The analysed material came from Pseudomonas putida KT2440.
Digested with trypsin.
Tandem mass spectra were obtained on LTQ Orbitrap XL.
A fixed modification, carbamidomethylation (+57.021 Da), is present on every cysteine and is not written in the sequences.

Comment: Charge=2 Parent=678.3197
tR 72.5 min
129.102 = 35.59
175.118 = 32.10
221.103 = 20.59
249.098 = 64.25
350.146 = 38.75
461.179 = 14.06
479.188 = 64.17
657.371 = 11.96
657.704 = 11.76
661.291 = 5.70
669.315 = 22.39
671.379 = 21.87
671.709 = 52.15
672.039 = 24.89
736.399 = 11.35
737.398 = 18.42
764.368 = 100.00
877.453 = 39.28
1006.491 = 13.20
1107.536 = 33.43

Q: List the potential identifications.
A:
- [Gln->pyro-Glu]-QHTELSPNQYR | high, 99%

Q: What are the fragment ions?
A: 764.368 is y6, 249.098 is b2, 479.188 is b4, 877.453 is y7, 350.146 is b3, 1107.536 is y9, 175.118 is y1, 669.315 is parent-H2O++, 221.103 is a2, 461.179 is b4-H2O, 1006.491 is y8, 661.291 is b6-H2O